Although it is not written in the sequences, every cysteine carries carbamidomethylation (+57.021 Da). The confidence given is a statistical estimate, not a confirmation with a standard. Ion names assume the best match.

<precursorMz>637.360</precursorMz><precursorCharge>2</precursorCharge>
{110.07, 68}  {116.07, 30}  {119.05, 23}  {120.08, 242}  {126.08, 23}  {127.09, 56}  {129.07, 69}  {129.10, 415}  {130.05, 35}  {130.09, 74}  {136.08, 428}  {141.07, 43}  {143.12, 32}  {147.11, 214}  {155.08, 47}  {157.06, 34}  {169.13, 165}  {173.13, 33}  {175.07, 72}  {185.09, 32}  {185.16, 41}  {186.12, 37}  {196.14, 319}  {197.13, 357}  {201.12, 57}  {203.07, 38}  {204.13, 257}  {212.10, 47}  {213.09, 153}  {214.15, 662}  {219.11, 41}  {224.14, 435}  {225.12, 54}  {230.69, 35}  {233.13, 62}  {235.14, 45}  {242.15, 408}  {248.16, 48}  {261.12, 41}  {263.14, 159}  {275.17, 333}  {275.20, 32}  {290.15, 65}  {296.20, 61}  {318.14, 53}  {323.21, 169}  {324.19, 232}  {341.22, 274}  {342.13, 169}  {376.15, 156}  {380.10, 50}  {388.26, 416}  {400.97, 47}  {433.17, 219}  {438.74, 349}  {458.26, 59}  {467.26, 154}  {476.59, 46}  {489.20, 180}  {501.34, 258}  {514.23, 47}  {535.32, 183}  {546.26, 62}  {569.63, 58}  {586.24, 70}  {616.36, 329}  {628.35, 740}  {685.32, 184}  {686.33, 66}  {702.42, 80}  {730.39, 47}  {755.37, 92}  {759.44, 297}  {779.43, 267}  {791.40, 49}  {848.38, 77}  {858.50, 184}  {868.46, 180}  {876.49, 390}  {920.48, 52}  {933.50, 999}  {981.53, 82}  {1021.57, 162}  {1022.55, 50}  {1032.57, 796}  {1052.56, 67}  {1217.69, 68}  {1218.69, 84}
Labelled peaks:
- y1, 147.11
- y2, 204.13
- y3, 275.17
- y4, 388.26
- y5, 501.34
- y6, 616.36
- y7, 779.43
- y8, 876.49
- y8++, 438.74
- y9, 933.50
- y9++, 467.26
- y10, 1032.57
- b2, 242.15
- b3, 341.22
- y1-H2O, 129.10
- y1-NH3, 130.09
- y2-H2O, 186.12
- b2-H2O, 224.14
- b2-NH3, 225.12
- b3-H2O, 323.21
- b3-NH3, 324.19
- b7-H2O, 755.37
- b8-H2O, 868.46
- b9-H2O, 981.53
- a2, 214.15
- prec-H2O++, 628.35
- int GP-CO, 127.09
- int AG, 129.07
- int GP, 155.08
- int PY-CO, 233.13
- int PY, 261.12
- int GPY, 318.14
- int PYD, 376.15
- int GPYD, 433.17
- Y immonium, 136.08
Best match: QLVGPYDILAGK
Probability: 99%
Runners-up: none in contention
Modifications: none; Calculated mass: 1272.7078 Da; Explained intensity: 67%; Bonds covered: 10 of 11; Protein match: Histone PARylation factor 1 (HPF1, Q9NWY4); Protein's organism: Homo sapiens; Stretches of unproven order: Q1-L2

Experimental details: The analysed material came from Homo sapiens. The experiment used HCD for fragmentation.